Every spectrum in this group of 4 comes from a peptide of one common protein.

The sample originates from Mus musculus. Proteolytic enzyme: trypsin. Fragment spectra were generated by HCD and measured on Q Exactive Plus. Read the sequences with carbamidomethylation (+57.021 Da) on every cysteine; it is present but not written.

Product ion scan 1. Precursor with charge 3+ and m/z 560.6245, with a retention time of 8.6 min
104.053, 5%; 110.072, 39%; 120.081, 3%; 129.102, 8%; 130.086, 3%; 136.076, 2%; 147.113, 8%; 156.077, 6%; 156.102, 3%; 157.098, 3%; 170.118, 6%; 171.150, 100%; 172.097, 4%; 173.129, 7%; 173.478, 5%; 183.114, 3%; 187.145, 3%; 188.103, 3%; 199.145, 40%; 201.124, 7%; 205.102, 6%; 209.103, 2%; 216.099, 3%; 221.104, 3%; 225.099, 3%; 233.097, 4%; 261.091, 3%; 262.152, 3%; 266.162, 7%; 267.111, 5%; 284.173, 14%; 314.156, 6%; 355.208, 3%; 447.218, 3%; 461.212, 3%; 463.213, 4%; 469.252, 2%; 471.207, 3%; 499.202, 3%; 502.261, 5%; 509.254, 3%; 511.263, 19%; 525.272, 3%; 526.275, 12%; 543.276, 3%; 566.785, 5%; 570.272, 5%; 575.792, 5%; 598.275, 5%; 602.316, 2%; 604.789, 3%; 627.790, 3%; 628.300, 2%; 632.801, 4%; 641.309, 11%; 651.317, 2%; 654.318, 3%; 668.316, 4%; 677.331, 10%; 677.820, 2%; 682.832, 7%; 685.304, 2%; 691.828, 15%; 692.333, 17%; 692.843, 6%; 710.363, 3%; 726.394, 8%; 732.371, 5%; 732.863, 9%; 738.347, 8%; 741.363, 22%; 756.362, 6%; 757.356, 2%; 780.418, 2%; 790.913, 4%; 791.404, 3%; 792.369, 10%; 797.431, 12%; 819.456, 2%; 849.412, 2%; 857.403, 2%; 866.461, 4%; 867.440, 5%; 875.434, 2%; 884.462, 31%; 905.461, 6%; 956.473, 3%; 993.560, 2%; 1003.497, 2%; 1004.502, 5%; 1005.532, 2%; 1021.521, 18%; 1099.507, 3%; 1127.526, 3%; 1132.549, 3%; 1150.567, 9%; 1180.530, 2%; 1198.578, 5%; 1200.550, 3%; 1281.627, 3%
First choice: VVVTMEHSAK(lac)GNAHK
ID confidence: 90%
Peaks accounted for: 171.150 -> a2 | 199.145 -> b2 | 110.072 -> immonium H | 884.462 -> y8 | 741.363 -> y13^2 | 511.263 -> y9^2 | 1021.521 -> y9 | 692.333 -> y12^2 isotope | 691.828 -> y12^2 | 284.173 -> y2 | 797.431 -> y7 | 526.275 -> y5 | 641.309 -> y11^2 | 1150.567 -> y10 | 726.394 -> y6 | 129.102 -> y1-H2O | 147.113 -> y1 | 173.129 -> VT-CO internal | 266.162 -> y2-H2O | 682.832 -> y12-H2O^2 | 201.124 -> VT internal | 205.102 -> TM-CO internal | 104.053 -> immonium M | 575.792 -> y10^2 | 502.261 -> y9-H2O^2 | 1004.502 -> y9-NH3 | 267.111 -> EH internal | 566.785 -> y10-H2O^2 | 867.440 -> y8-NH3 | 866.461 -> y8-H2O | 233.097 -> TM internal | 632.801 -> y11-NH3^2 | 499.202 -> TMEH internal | 225.099 -> HS internal | 130.086 -> y1-NH3 | 654.318 -> b12-H2O^2 | 355.208 -> y3 | 183.114 -> VT-H2O internal | 1132.549 -> y10-H2O | 261.091 -> ME internal | 509.254 -> y5-NH3 | 469.252 -> y4 | 209.103 -> AH internal | 1003.497 -> y9-H2O

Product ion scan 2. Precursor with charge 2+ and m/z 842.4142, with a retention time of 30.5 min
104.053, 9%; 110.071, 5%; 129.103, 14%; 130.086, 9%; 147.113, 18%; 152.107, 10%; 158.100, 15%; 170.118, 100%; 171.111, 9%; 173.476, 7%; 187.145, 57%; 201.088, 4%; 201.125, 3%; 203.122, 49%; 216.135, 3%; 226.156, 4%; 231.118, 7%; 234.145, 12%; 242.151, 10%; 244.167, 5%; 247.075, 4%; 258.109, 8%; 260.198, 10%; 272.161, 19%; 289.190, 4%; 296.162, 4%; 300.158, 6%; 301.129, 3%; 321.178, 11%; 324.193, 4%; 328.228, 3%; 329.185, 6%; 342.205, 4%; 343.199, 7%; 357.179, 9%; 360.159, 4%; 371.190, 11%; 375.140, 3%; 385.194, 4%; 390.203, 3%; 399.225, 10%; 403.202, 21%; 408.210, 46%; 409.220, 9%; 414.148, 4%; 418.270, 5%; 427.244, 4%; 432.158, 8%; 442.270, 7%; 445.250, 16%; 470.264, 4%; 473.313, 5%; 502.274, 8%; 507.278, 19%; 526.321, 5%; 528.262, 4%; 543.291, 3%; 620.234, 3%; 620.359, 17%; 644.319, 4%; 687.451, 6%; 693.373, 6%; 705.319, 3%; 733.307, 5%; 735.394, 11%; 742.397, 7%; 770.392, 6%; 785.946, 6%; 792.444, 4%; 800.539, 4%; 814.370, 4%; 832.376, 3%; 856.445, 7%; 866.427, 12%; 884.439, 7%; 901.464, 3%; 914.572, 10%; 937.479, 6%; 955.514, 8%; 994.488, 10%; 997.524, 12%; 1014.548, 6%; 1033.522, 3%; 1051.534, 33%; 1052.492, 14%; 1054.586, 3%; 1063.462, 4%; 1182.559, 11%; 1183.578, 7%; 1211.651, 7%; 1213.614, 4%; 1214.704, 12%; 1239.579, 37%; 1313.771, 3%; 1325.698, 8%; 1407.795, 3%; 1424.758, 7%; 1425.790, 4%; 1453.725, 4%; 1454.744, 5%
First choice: MVK(hib)GMGGAMDLVSSSK
ID confidence: 90%
Peaks accounted for: 203.122 -> a2 | 408.210 -> y4 | 1239.579 -> y13 | 403.202 -> K(hib)GM internal | 507.278 -> y5 | 147.113 -> y1 | 620.359 -> y6 | 445.250 -> b3 | 129.103 -> y1-H2O | 866.427 -> y8 | 234.145 -> y2 | 735.394 -> y7 | 321.178 -> y3 | 1182.559 -> y12 | 994.488 -> y10 | 130.086 -> y1-NH3 | 104.053 -> immonium M | 502.274 -> b4 | 231.118 -> b2 | 937.479 -> y9 | 1453.725 -> y14 | 360.159 -> MDL internal | 427.244 -> b3-H2O | 216.135 -> y2-H2O | 390.203 -> y4-H2O

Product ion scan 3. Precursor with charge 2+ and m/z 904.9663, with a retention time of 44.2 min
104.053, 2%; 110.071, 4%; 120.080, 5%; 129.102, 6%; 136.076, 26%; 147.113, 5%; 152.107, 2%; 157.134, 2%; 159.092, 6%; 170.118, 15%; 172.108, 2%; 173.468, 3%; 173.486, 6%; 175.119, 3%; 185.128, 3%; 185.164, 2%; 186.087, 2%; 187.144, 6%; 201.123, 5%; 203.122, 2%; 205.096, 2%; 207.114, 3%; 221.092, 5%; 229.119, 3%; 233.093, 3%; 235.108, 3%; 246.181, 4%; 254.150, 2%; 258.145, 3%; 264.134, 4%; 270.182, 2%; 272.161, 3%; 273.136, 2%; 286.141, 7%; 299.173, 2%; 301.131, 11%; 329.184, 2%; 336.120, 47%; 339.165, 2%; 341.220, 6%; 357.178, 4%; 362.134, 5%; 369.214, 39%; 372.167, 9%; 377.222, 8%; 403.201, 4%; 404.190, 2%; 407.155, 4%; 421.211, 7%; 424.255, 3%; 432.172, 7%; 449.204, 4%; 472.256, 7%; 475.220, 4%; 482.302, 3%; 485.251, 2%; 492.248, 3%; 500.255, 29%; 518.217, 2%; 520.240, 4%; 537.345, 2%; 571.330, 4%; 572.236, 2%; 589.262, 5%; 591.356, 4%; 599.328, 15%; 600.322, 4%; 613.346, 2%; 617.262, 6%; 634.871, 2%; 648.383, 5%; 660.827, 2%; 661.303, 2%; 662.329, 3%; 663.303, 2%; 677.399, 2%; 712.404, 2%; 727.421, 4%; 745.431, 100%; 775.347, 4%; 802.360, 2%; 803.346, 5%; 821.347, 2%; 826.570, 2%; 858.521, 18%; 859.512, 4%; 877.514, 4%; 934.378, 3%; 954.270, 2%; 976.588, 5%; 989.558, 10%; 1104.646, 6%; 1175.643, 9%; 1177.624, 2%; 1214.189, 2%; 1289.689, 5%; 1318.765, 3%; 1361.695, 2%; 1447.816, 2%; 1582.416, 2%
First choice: YGDLANWMIPGK(hib)MVK
ID confidence: 90%
Peaks accounted for: 745.431 -> y6 | 336.120 -> b3 | 369.214 -> PGK(hib) internal | 500.255 -> PGK(hib)M internal | 136.076 -> immonium Y | 858.521 -> y7 | 599.328 -> PGK(hib)MV internal | 301.131 -> NW internal | 989.558 -> y8 | 1175.643 -> y9 | 372.167 -> ANW internal | 377.222 -> y3 | 421.211 -> a4 | 286.141 -> GDL internal | 432.172 -> NWM internal | 617.262 -> b6-NH3 | 129.102 -> y1-H2O | 159.092 -> immonium W | 221.092 -> b2 | 648.383 -> y5 | 147.113 -> y1 | 201.123 -> DL-CO internal | 1289.689 -> y10 | 803.346 -> b7-NH3 | 591.356 -> y4 | 449.204 -> b4 | 403.201 -> GK(hib)M internal | 520.240 -> b5 | 246.181 -> y2 | 357.178 -> GDLA internal | 185.128 -> LA internal | 229.119 -> DL internal | 272.161 -> GK(hib) internal | 482.302 -> IPGK(hib) internal | 934.378 -> b8-NH3 | 492.248 -> a5 | 157.134 -> LA-CO internal | 104.053 -> immonium M | 273.136 -> NW-CO internal | 186.087 -> AN internal | 299.173 -> LAN internal | 802.360 -> b7-H2O | 485.251 -> LANW internal

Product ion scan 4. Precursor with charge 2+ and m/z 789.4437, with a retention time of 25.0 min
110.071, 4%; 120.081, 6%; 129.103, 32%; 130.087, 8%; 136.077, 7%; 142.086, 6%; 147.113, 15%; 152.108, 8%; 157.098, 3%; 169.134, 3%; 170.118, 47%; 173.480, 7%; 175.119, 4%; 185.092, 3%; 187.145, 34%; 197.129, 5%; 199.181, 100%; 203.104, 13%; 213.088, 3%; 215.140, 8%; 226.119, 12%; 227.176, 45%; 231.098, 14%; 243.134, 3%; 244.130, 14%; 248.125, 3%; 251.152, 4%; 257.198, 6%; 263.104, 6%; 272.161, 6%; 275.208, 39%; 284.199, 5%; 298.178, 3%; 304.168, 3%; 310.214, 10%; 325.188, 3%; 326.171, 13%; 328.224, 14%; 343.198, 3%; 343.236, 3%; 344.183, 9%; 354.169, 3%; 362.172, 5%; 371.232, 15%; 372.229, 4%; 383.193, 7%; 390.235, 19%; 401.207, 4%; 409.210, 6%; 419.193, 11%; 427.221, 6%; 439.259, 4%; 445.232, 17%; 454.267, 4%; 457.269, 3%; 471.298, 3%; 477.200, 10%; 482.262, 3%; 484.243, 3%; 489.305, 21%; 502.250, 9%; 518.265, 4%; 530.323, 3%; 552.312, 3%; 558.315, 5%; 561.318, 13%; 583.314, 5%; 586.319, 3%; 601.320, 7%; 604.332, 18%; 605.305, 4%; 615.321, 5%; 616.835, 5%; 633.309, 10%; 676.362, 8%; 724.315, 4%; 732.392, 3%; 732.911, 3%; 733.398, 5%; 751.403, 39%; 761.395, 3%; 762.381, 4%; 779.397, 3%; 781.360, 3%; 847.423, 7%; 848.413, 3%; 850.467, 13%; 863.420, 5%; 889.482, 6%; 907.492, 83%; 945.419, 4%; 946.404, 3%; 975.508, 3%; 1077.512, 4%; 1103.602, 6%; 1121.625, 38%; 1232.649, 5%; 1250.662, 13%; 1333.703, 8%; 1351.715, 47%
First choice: IITEK(hib)GVFDVDKK
ID confidence: 90%
Peaks accounted for: 199.181 -> a2 | 907.492 -> y8 | 1351.715 -> y11 | 227.176 -> b2 | 751.403 -> y6 | 275.208 -> y2 | 1121.625 -> y9 | 187.145 -> IT-CO internal | 129.103 -> y1-H2O | 489.305 -> y4 | 390.235 -> y3 | 604.332 -> y5 | 445.232 -> TEK(hib) internal | 371.232 -> K(hib)GV internal | 147.113 -> y1 | 231.098 -> TE internal | 328.224 -> b3 | 244.130 -> DK internal | 1250.662 -> y10 | 203.104 -> TE-CO internal | 561.318 -> y9^2 | 850.467 -> y7 | 326.171 -> EK(hib)-H2O internal | 419.193 -> GVFD internal | 310.214 -> b3-H2O | 477.200 -> FDVD internal | 344.183 -> EK(hib) internal | 502.250 -> TEK(hib)G internal | 130.087 -> y1-NH3 | 676.362 -> y11^2 | 1333.703 -> y11-H2O | 215.140 -> IT internal | 383.193 -> EK(hib)G-H2O internal | 427.221 -> TEK(hib)-H2O internal | 257.198 -> y2-H2O | 272.161 -> K(hib)G internal | 263.104 -> FD internal | 120.081 -> immonium F | 889.482 -> y8-H2O | 616.835 -> y10-H2O^2 | 197.129 -> IT-H2O internal | 362.172 -> VFD internal | 1232.649 -> y10-H2O | 558.315 -> ITEK(hib) internal | 401.207 -> EK(hib)G internal | 372.229 -> y3-H2O | 439.259 -> b4-H2O | 457.269 -> b4 | 157.098 -> GV internal | 213.088 -> TE-H2O internal | 343.198 -> VDK internal | 304.168 -> GVF internal | 552.312 -> y9-H2O^2 | 471.298 -> y4-H2O | 732.911 -> y12^2 | 586.319 -> y5-H2O

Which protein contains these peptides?
Succinyl-CoA:3-ketoacid coenzyme A transferase 1, mitochondrial (Oxct1, Q9D0K2).

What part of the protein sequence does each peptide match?
YGDLANWMIPGKMVK (407-421), MVKGMGGAMDLVSSSK (419-434), VVVTMEHSAKGNAHK (437-451), IITEKGVFDVDKK (469-481).

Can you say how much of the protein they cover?
In residues: 56 of 520, or 11%.